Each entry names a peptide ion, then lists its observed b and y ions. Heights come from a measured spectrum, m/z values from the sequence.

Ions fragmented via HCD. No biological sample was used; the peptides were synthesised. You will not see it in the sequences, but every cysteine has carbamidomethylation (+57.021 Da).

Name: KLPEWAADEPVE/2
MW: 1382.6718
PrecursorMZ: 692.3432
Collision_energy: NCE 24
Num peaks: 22
148.060 35 y1
242.186 20 b2
247.129 6 y2
344.182 100 y3
456.235 2 b8²⁺
468.282 9 b4
473.224 6 y4
520.756 16 b9²⁺
569.282 70 b10²⁺
588.251 3 y5
618.817 23 b11²⁺
654.361 14 b5
659.288 7 y6
725.398 15 b6
730.325 8 y7
796.435 14 b7
911.462 14 b8
916.405 4 y8
1040.505 95 b9
1137.557 1 b10
1142.500 13 y10
1236.626 20 b11

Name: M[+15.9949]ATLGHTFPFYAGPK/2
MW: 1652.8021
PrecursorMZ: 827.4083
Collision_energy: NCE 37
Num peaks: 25
147.113 16 y1
219.080 62 b2
244.166 56 y2
301.187 75 y3
320.127 18 b3
372.224 47 y4
490.233 4 b5
535.287 40 y5
582.795 7 y10²⁺
611.306 6 y11²⁺
627.292 7 b6
667.848 2 y12²⁺
682.356 11 y6
718.372 3 y13²⁺
728.340 7 b7
753.891 4 y14²⁺
779.409 100 y7
875.408 8 b8
926.477 47 y8
1027.525 51 y9
1119.529 4 b10
1164.584 15 y10
1221.605 28 y11
1334.689 4 y12
1435.737 3 y13

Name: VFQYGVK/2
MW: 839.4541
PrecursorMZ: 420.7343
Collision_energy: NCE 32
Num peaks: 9
147.113 40 y1
246.181 12 y2
247.144 12 b2
303.203 40 y3
371.200 2 y6²⁺
375.203 1 b3
466.266 68 y4
594.325 51 y5
741.393 100 y6

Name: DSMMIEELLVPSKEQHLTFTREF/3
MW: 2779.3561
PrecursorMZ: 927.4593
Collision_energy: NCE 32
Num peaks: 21
166.086 7 y1
334.107 29 b3
465.147 22 b4
552.278 5 y4
578.231 7 b5
699.346 6 y5
718.370 7 y11²⁺
761.886 5 y12²⁺
800.394 19 y6
801.891 5 b14²⁺
810.412 100 y13²⁺
836.316 8 b7
859.947 20 y14²⁺
913.478 9 y7
916.489 17 y15²⁺
949.401 7 b8
973.031 12 y16²⁺
1037.552 10 y17²⁺
1050.537 11 y8
1102.073 17 y18²⁺
1158.615 10 y19²⁺

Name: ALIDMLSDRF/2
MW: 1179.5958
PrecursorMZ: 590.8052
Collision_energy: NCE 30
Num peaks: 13
166.086 22 y1
185.128 52 b2
298.213 11 b3
322.187 9 y2
413.239 10 b4
437.214 8 y3
498.745 4 y8²⁺
524.246 44 y4
544.280 6 b5
637.330 37 y5
768.371 41 y6
883.398 100 y7
996.482 59 y8

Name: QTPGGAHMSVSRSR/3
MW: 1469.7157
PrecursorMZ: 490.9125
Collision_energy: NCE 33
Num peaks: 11
175.119 4 y1
230.114 4 b2
411.716 3 y7²⁺
480.246 4 y8²⁺
515.764 3 y9²⁺
544.275 9 y10²⁺
572.786 31 y11²⁺
621.312 100 y12²⁺
671.836 3 y13²⁺
691.385 2 y6
822.425 1 y7

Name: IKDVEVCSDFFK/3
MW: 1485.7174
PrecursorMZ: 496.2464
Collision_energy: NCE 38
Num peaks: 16
147.113 65 y1
242.186 19 b2
293.166 5 b5²⁺
294.181 95 y2
357.213 32 b3
402.173 6 y6²⁺
441.250 73 y3
456.282 16 b4
556.277 38 y4
585.324 47 b5
643.309 100 y5
684.393 13 b6
803.339 85 y6
902.408 13 y7
1031.450 4 y8
1245.546 2 y10

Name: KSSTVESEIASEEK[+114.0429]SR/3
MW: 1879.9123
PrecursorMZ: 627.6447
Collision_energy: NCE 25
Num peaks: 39
175.119 3 y1
216.134 2 b2
252.648 2 y3²⁺
262.151 12 y2
317.169 3 y4²⁺
381.691 5 y5²⁺
424.703 14 b8²⁺
425.207 33 y6²⁺
460.725 25 y7²⁺
481.245 15 b9²⁺
503.282 7 b5
504.289 18 y3
516.764 13 b10²⁺
517.267 15 y8²⁺
560.280 5 b11²⁺
581.789 1 y9²⁺
624.801 2 b12²⁺
625.305 3 y10²⁺
632.325 10 b6
633.331 41 y4
689.323 2 b13²⁺
689.826 3 y11²⁺
719.357 6 b7
739.360 2 y12²⁺
762.374 27 y5
810.392 7 b14²⁺
833.400 5 y14²⁺
848.400 79 b8
849.406 100 y6
853.908 2 b15²⁺
876.916 13 y15²⁺
920.443 53 y7
961.484 37 b9
1032.521 21 b10
1033.527 14 y8
1119.553 4 b11
1248.595 2 b12
1249.602 2 y10
1378.645 1 y11

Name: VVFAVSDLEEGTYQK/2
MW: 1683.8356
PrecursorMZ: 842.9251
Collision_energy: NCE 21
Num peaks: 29
147.113 8 y1
199.144 21 b2
275.171 9 y2
346.213 22 b3
417.250 60 b4
438.235 17 y3
516.318 42 b5
539.282 8 y4
596.304 23 y5
603.350 7 b6
634.804 5 y11²⁺
670.322 3 y12²⁺
718.377 8 b7
725.346 19 y6
743.857 55 y13²⁺
793.391 2 y14²⁺
831.461 14 b8
854.389 25 y7
960.504 10 b9
967.473 16 y8
1082.500 25 y9
1089.546 9 b10
1146.568 4 b11
1169.532 100 y10
1247.615 5 b12
1268.600 35 y11
1339.638 20 y12
1486.706 21 y13
1538.737 4 b14

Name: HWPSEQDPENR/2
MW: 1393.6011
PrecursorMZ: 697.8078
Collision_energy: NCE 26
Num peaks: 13
289.162 4 y2
324.146 74 b2
515.257 28 y4
536.239 3 y9²⁺
629.278 20 y10²⁺
630.284 1 y5
758.343 2 y6
880.358 12 b7
887.385 1 y7
974.417 2 y8
1071.470 100 y9
1106.454 2 b9
1257.549 3 y10

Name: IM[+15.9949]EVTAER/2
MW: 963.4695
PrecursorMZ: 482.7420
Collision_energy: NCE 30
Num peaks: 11
175.119 7 y1
261.127 16 b2
304.162 2 y2
375.199 7 y3
390.169 11 b3
426.200 20 y7²⁺
476.246 32 y4
489.238 2 b4
575.315 28 y5
704.357 100 y6
851.393 23 y7

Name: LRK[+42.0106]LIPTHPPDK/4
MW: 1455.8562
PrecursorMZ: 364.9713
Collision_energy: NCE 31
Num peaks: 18
147.113 14 y1
220.653 13 b3²⁺
228.626 5 y4²⁺
262.140 7 y2
264.473 3 y7³⁺
270.192 19 b2
277.195 4 b4²⁺
297.156 10 y5²⁺
347.680 4 y6²⁺
359.193 25 y3
396.206 24 y7²⁺
440.298 59 b3
456.245 100 y4
553.382 63 b4
593.304 12 y5
666.466 2 b5
694.352 10 y6
791.405 2 y7

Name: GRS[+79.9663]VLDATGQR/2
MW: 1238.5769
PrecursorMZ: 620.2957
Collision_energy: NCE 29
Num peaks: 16
175.119 22 y1
214.130 17 b2
360.199 13 y3
381.128 24 b3
461.247 12 y4
532.284 100 y5
593.281 16 b5
647.311 30 y6
708.308 45 b6
760.395 48 y7
779.345 9 b7
859.463 40 y8
880.392 5 b8
937.414 4 b9
1026.462 12 y9
1065.472 6 b10

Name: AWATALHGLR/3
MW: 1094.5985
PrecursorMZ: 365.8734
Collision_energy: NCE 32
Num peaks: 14
175.119 24 y1
241.645 66 y4²⁺
258.124 22 b2
288.203 4 y2
298.187 21 y5²⁺
333.706 18 y6²⁺
345.224 67 y3
384.230 23 y7²⁺
419.748 13 y8²⁺
482.283 100 y4
595.367 42 y5
666.405 51 y6
767.452 18 y7
838.489 8 y8